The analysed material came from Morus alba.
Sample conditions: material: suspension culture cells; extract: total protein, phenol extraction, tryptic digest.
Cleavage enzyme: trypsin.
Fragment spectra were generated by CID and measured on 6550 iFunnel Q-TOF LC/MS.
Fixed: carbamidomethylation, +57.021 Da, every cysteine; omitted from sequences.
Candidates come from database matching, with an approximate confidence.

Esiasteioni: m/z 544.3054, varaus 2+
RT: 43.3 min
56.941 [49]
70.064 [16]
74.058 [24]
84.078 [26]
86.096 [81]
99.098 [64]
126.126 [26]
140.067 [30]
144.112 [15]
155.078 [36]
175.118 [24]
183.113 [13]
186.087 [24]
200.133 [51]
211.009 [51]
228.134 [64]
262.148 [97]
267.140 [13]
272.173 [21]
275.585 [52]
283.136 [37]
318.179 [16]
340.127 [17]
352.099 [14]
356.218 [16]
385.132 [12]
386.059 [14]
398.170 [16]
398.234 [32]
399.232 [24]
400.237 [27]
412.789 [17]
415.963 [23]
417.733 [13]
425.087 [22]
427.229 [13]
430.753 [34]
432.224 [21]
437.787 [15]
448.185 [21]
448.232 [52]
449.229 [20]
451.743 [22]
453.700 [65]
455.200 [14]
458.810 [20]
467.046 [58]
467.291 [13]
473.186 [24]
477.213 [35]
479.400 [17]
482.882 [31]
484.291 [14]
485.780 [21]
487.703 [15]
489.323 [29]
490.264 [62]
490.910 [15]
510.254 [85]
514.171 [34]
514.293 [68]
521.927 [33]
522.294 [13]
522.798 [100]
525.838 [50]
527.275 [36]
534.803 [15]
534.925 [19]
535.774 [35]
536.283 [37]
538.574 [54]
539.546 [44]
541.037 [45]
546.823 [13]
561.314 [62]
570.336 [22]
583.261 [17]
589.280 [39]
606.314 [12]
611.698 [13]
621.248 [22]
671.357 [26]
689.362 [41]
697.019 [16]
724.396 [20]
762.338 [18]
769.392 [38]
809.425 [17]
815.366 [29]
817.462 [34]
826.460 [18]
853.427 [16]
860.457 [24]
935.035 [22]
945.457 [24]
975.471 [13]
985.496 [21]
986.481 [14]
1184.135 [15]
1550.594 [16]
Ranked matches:
  LNK(carb)QIWSR (confidence 90%)
Modified residues: carbamylation on K3; Calculated monoisotopic mass: 1086.5934 Da; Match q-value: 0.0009; From protein: 60S ribosomal protein L31 (L484_005476, W9QLF2); Location: 60-67; Observed mass: 1086.596 Da
Fragment matches: y2+ (262.148), L/I immonium (86.096), b2+ (228.134), y4+ (561.314), y3+ (448.232), y5+ (689.362), y5-H2O+ (671.357), b3+ (399.232), y1+ (175.118), y6+ (860.457), b6+ (826.460), b6-NH3+ (809.425)